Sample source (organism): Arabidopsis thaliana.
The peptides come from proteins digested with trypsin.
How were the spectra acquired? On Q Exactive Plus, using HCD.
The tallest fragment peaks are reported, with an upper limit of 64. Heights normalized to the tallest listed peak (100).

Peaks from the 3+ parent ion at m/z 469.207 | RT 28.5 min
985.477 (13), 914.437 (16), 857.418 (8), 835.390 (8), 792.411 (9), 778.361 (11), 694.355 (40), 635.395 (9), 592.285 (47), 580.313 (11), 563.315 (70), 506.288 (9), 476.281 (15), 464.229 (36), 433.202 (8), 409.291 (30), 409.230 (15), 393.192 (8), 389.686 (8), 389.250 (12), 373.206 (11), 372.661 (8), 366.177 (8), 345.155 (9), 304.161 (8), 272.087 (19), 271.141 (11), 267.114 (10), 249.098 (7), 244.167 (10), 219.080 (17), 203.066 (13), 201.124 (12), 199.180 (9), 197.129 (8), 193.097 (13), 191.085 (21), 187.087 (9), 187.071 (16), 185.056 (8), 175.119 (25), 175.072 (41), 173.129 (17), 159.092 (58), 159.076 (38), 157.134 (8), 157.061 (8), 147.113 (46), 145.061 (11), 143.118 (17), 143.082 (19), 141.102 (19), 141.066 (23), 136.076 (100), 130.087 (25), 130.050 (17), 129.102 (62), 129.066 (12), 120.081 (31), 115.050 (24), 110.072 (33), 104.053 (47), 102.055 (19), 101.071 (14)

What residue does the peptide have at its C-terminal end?
Lysine (K).

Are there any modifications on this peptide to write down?
Yes. Mods: a diglycine remnant of ubiquitin on K11.

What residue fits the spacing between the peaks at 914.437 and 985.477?
That is a gap of 71.040, so it matches alanine (A) (residue mass 71.037).

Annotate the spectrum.
  147.113 y1 +K
  389.250 y2 +K[GG]
  476.281 y3 +S
  563.315 y4 +S
  694.355 y5 +M
  857.418 y6 +Y
  914.437 y7 +G
  985.477 y8 +A
  203.066 b2 +DS
  129.102 y1-H2O
  130.087 y1-NH3
  185.056 b2-H2O
  272.087 b3-H2O
  175.072 a2
  104.053 imm M
  136.076 imm Y

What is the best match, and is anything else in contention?
DSSMAGYMSSK[GG]K [99%]

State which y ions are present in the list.
y1, y2, y3, y4, y5, y6, y7 and y8.

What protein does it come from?
Heat shock protein 90-2 (HSP90-2, P55737), residues 592 to 603; number of other genes with the same peptide: 4.

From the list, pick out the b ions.
b2.

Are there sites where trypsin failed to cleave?
None present.